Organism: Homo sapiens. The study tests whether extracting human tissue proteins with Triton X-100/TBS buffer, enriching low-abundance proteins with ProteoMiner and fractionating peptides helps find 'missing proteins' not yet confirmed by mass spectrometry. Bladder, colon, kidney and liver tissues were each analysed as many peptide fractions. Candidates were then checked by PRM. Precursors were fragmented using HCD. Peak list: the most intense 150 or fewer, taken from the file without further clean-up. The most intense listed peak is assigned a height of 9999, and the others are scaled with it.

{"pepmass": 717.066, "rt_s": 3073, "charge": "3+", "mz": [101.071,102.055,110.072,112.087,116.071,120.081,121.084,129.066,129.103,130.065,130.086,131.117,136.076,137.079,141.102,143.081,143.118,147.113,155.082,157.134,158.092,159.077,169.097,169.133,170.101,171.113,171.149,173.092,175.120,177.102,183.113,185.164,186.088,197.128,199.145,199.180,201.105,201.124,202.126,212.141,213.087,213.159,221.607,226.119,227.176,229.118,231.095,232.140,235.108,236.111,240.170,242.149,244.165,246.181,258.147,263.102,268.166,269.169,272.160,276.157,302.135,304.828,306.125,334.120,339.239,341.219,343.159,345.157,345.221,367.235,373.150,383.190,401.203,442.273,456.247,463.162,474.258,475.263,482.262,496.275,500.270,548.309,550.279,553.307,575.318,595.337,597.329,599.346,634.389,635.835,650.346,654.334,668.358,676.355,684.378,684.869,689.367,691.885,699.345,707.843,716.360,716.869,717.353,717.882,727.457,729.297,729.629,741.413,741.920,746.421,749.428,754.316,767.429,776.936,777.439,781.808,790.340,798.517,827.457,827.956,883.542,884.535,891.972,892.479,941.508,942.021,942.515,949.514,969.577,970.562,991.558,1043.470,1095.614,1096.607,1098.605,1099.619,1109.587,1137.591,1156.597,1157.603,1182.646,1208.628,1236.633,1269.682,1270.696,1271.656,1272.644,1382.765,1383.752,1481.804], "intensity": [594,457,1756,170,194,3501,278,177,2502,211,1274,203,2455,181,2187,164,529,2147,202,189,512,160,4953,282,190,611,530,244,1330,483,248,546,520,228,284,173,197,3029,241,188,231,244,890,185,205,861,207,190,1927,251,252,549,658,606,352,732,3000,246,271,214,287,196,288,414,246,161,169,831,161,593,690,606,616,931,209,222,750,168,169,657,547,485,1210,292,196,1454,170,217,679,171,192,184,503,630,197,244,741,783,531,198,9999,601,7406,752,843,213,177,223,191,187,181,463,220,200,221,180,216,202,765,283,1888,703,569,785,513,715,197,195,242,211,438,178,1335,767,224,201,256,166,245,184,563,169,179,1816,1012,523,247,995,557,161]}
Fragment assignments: 147.113 [y1] | 246.181 [y2] | 883.542 [y8] | 442.273 [y8 2+] | 1095.614 [y10] | 548.309 [y10 2+] | 1182.646 [y11] | 1269.682 [y12] | 1382.765 [y13] | 691.885 [y13 2+] | 1481.804 [y14] | 741.413 [y14 2+] | 776.936 [y15 2+] | 827.457 [y16 2+] | 891.972 [y17 2+] | 941.508 [y18 2+] | 169.097 [b2] | 268.166 [b3] | 367.235 [b4] | 496.275 [b5] | 597.329 [b6] | 668.358 [b7] | 767.429 [b8] | 129.103 [y1-H2O] | 130.086 [y1-NH3] | 650.346 [b7-H2O] | 749.428 [b8-H2O] | 141.102 [a2] | 240.170 [a3] | 339.239 [a4] | 272.160 [internal TAV] | 302.135 [internal ETA] | 401.203 [internal VETA] | 102.055 [E immonium] | 112.087 [R-NH3 immonium] | 170.101 [b2 isotope] | 269.169 [b3 isotope] | 741.920 [y14 2+ isotope] | 777.439 [y15 2+ isotope] | 827.956 [y16 2+ isotope] | 892.479 [y17 2+ isotope] | 1270.696 [y12 isotope]
Peptide call: PAVVETAVISSPDPVRGEVVK (99%)
Modifications: none
Calculated monoisotopic mass: 2148.1790 Da
Matched intensity: 34%
Stretches of unproven order: P1-A2, P12-D13, P14-V19